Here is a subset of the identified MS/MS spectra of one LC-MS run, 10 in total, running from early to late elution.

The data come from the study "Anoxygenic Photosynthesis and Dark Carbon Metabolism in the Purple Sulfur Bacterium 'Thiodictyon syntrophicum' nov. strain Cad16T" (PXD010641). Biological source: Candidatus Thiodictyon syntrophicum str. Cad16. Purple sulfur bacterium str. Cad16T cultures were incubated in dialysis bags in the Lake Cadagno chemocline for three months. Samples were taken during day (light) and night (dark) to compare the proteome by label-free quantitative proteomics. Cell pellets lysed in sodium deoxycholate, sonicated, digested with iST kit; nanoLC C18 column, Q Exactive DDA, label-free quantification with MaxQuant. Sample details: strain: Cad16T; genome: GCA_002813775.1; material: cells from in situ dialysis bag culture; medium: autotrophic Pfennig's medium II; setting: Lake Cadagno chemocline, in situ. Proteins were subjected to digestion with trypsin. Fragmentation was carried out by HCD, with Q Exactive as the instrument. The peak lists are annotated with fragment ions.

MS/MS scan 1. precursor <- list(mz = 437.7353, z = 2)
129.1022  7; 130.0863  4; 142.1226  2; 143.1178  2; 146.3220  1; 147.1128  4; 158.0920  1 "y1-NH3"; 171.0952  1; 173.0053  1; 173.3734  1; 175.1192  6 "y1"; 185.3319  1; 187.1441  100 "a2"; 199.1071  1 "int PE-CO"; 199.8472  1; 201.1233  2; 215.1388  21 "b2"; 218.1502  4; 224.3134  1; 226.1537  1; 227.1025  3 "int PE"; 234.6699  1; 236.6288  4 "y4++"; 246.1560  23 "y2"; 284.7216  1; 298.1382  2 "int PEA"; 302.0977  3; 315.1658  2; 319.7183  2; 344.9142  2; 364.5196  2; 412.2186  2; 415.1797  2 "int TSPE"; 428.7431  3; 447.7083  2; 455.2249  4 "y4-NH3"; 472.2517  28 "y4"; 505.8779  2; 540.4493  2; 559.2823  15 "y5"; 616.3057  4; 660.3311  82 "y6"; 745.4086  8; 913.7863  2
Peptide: TLTSPEAR
How sure: 0.99
Explained intensity: 81% | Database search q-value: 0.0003

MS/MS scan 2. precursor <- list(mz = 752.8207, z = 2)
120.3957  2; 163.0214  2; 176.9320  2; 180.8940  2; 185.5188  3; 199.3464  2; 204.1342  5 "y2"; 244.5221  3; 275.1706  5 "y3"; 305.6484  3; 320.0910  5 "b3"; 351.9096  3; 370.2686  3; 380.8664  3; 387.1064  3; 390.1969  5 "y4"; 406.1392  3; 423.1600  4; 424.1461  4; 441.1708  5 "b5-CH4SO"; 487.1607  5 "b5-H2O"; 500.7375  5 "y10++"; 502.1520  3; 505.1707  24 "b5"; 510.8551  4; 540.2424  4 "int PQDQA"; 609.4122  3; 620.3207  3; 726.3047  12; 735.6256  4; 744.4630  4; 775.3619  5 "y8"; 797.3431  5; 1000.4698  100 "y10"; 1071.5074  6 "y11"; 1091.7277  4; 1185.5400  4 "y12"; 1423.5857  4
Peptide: DGM(+15.99)NAPQDQAADAGK
How sure: 0.99
Explained intensity: 67% | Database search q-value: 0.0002

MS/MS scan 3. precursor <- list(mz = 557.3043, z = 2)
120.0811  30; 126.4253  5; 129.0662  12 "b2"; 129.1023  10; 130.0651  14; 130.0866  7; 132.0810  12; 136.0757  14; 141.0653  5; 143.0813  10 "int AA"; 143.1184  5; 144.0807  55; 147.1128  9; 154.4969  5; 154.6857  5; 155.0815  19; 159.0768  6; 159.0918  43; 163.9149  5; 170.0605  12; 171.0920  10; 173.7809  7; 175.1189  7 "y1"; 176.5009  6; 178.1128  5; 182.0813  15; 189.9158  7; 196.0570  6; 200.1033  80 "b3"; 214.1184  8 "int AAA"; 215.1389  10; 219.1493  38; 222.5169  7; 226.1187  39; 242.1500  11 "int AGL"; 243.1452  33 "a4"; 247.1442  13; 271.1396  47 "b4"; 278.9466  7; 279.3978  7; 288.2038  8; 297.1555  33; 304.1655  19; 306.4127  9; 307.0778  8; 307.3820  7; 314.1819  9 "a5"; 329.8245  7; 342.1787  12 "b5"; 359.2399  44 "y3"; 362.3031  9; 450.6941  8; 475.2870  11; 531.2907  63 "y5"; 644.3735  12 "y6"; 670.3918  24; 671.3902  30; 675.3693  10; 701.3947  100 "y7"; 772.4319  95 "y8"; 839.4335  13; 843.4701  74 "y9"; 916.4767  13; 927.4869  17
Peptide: AGAAAAGLGDLAR
How sure: 0.99
Explained intensity: 48% | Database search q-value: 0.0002

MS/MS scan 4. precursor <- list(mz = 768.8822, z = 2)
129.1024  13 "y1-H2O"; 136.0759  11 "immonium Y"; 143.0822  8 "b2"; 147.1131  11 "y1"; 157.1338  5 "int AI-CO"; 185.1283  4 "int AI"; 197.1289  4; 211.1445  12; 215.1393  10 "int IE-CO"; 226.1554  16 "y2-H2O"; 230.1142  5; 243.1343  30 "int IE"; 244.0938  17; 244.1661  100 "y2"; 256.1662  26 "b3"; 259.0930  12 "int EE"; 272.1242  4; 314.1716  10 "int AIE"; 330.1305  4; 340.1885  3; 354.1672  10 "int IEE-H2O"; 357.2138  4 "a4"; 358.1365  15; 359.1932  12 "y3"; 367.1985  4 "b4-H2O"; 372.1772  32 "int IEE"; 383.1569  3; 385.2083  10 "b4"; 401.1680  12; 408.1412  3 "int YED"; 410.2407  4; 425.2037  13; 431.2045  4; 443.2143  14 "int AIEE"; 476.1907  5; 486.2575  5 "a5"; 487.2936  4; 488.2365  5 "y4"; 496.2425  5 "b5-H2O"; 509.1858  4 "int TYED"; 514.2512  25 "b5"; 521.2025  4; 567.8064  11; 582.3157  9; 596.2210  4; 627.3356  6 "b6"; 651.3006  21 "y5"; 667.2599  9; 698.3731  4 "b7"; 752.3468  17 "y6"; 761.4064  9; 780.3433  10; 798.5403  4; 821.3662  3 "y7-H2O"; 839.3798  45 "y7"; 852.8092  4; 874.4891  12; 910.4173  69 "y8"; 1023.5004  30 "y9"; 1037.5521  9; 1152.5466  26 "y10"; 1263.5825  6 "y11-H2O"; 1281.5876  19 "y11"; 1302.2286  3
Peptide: AAIEELASTYEDPK
How sure: 0.90
Explained intensity: 76% | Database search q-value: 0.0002

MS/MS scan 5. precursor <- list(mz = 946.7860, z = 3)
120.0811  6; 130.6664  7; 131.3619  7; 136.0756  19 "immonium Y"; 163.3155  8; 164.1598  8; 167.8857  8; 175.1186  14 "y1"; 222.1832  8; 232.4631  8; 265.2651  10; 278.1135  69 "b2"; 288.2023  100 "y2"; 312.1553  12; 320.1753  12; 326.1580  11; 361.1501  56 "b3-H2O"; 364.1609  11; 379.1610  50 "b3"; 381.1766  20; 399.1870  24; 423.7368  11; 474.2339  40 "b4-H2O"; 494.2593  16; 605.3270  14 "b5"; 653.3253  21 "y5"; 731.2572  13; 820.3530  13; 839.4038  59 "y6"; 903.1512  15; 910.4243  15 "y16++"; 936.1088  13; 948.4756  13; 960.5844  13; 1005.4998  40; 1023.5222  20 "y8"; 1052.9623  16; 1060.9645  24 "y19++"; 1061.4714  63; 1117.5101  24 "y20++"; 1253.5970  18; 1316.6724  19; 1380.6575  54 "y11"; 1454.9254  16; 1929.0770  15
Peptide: YNTLIIGEDTGSGHQNDAIWSYDLR
How sure: 0.90
Explained intensity: 56% | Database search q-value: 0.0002
Likely also present: DPVSIGAM(+15.99)VGPEAFTEVR (2+), giving b3 312.1553, b4 399.1870, y8 948.4756, y9 1005.4998

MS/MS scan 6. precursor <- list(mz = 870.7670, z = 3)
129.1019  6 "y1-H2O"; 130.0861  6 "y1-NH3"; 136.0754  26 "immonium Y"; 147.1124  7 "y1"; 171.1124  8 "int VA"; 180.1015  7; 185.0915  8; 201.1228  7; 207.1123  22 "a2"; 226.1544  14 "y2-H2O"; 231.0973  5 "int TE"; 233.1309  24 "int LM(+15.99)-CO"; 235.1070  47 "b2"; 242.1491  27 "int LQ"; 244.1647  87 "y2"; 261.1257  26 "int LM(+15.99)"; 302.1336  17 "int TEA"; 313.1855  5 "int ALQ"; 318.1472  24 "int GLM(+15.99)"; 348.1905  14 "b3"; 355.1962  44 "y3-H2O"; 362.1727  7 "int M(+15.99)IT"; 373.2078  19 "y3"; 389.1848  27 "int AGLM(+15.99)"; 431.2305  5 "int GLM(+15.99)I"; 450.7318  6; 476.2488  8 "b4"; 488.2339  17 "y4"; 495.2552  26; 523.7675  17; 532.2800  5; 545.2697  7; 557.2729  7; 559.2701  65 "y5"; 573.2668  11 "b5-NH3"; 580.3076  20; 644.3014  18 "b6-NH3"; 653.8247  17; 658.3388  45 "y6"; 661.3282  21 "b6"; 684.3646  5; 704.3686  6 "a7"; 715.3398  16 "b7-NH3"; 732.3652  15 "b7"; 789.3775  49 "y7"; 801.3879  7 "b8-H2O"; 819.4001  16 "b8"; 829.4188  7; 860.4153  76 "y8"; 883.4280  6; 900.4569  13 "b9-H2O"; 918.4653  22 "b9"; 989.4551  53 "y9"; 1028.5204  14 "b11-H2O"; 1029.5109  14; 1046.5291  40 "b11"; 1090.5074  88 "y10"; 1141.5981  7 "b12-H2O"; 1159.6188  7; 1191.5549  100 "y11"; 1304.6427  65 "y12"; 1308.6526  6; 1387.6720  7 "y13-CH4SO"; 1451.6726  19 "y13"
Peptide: YALQNAASVAGLM(+15.99)ITTEAMVADEPK
How sure: 0.99
Explained intensity: 88% | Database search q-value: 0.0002

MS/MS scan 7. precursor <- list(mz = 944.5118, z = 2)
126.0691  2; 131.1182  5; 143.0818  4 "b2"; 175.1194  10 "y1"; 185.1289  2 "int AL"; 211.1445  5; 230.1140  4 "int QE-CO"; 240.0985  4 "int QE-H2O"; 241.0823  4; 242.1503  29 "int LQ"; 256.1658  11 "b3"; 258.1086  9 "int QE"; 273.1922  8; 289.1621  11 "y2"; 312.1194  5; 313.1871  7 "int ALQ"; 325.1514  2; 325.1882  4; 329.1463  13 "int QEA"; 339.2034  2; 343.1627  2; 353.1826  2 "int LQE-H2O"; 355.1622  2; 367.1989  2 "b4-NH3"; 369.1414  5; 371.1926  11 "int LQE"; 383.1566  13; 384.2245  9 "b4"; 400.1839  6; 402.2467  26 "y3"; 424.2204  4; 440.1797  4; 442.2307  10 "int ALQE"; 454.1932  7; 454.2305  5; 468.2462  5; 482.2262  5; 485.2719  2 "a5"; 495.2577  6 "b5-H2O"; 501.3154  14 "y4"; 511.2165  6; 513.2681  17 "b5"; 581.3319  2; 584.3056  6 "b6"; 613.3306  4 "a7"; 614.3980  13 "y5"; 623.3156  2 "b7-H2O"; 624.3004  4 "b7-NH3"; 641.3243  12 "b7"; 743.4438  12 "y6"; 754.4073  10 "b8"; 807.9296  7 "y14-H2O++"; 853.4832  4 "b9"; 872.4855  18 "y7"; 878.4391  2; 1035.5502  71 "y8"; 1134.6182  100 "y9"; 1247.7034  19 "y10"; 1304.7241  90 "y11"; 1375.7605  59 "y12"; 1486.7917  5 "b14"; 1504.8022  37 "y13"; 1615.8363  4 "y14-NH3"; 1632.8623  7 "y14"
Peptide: AALQEAGIVYEELVLNR
How sure: 0.99
Explained intensity: 87% | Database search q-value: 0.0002

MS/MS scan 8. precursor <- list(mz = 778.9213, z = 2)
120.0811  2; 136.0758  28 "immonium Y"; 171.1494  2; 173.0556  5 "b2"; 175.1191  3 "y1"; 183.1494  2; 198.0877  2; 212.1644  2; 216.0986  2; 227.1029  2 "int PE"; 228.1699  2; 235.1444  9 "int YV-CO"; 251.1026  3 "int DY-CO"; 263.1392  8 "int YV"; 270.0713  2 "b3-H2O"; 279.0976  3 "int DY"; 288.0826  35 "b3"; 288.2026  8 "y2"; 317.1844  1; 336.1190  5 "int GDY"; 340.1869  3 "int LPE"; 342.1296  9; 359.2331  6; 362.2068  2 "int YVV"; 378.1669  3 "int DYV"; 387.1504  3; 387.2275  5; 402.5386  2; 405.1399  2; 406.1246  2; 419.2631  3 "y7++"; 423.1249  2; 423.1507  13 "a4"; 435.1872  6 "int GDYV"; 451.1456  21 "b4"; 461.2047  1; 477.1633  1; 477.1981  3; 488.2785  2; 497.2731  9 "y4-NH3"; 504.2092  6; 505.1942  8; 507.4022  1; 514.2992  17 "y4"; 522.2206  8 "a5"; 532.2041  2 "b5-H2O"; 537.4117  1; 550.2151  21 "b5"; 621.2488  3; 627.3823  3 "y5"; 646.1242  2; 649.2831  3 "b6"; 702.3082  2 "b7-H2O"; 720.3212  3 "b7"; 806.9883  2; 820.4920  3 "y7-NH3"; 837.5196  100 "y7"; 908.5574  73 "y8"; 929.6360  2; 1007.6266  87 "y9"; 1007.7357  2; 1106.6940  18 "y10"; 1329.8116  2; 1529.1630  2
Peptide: DGDYVVAPILPELR
How sure: 0.99
Explained intensity: 86% | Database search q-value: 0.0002

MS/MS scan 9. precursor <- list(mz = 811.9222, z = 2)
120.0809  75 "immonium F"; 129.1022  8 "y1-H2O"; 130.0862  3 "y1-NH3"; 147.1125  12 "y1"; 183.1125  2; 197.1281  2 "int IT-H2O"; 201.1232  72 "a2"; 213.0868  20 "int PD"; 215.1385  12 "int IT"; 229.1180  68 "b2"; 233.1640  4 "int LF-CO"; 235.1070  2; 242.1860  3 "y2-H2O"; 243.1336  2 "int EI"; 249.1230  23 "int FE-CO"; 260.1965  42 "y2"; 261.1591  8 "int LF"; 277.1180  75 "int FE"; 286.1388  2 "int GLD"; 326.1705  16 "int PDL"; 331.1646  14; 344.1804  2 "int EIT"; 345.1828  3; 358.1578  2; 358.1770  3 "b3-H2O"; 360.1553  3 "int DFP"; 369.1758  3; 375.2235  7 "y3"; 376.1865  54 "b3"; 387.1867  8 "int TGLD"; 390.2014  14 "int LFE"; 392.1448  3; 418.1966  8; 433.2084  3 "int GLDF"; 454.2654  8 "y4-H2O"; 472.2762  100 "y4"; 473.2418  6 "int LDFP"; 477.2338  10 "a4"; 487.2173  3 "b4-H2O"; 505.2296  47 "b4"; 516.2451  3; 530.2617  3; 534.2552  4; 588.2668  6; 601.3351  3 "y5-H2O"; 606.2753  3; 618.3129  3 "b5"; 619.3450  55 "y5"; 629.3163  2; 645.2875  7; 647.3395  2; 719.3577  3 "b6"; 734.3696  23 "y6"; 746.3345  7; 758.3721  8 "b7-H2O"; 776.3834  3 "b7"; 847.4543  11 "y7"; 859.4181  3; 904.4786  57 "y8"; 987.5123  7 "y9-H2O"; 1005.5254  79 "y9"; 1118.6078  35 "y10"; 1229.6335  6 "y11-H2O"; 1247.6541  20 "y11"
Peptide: DLFEITGLDFPDLK
How sure: 0.99
Explained intensity: 93% | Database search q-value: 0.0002

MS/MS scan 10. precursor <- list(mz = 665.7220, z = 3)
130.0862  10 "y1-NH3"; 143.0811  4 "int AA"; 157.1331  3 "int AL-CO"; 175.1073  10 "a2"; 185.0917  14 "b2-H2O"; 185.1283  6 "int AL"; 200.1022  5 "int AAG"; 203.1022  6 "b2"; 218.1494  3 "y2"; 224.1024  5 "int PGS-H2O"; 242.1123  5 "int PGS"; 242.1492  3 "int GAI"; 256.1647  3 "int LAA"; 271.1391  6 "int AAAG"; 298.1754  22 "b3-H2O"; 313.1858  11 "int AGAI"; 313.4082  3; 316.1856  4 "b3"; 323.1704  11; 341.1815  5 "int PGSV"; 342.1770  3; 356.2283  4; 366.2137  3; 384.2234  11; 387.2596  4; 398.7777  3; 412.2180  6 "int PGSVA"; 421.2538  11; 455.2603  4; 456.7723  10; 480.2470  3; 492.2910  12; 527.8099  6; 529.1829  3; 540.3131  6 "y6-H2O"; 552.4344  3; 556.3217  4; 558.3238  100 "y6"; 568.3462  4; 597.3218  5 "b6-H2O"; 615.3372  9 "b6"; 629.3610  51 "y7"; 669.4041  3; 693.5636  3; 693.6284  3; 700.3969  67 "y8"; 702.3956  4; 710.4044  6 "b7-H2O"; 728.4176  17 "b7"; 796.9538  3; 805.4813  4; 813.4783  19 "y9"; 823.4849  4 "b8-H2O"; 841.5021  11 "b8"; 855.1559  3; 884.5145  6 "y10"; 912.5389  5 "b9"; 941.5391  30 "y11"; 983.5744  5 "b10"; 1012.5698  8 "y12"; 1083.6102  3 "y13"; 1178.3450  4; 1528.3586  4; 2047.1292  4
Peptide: TTLVEALLAAAGAIAAPGSVAK
How sure: 0.99
Explained intensity: 78% | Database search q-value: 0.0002